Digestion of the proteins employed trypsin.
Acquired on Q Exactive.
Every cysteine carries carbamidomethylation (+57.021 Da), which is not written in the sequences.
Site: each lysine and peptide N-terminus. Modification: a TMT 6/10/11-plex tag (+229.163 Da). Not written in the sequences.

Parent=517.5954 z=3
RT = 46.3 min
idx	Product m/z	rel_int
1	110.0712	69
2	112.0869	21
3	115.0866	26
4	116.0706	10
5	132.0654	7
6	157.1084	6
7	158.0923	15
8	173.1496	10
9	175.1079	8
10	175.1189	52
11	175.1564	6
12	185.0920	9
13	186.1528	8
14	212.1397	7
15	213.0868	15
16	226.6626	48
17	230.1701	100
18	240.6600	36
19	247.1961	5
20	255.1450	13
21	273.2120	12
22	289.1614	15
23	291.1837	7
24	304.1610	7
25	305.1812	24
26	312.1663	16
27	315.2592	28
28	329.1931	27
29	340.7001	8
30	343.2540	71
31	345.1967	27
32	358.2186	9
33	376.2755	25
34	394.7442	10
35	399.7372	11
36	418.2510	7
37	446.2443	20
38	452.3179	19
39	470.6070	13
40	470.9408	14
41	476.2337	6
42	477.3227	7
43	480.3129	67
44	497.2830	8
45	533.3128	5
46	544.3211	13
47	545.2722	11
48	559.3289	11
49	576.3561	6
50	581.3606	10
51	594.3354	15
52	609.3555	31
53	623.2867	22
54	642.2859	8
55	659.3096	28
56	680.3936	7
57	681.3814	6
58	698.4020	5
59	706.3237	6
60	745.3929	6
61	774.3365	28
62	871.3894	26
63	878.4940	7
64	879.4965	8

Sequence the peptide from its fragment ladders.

The precursor is at m/z 517.5954, its charge is 3+, and its neutral mass is 1549.764 Da.

y ions read from the C-terminal end; the starting point is water plus a proton (19.018):
y1 175.1189: +156.1011 = R
y3 329.1931: +154.0742 = a gap, perhaps G + P
y5 545.2722: +216.0791 = a gap, perhaps D + T, or E + S
y6 659.3096: +114.0374 = N
y7 774.3365: +115.0269 = D
y8 871.3894: +97.0529 = P
Gap from the last y ion to MH+: 679.38 = an open gap

b series, read from the N-terminus, starting from a proton (1.007):
b1 343.2540: +342.2467 = L/I with the terminal +229.16
b2 480.3129: +137.0589 = H
b3 609.3555: +129.0426 = E
b4 680.3936: +71.0381 = A

These steps get as far as LHEAPDN[gap 216.0791][gap 154.0742]R, leaving the gaps open. I and L are not distinguished.

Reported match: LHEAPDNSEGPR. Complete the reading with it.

SE accounts for the 216.0791 gap (calc. 216.075).
GP accounts for the 154.0742 gap (calc. 154.074).
Peptide mass: 1549.769 Da (calculated).

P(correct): 99%
Fragment assignments:
y1: 175.1189
y3: 329.1931
y5: 545.2722
y6: 659.3096
y7: 774.3365
y8: 871.3894
b1: 343.2540
b2: 480.3129
b2++: 240.6600
b3: 609.3555
b3++: 305.1812
b4: 680.3936
b4++: 340.7001
y1-H2O: 157.1084
y1-NH3: 158.0923
y2-NH3: 255.1450
y3-NH3: 312.1663
y6-NH3: 642.2859
a1: 315.2592
a2: 452.3179
a3: 581.3606
internal-PD-CO: 185.0920
internal-PD: 213.0868
immonium H: 110.0712
immonium R-NH3: 112.0869
cleaved tag: 230.1701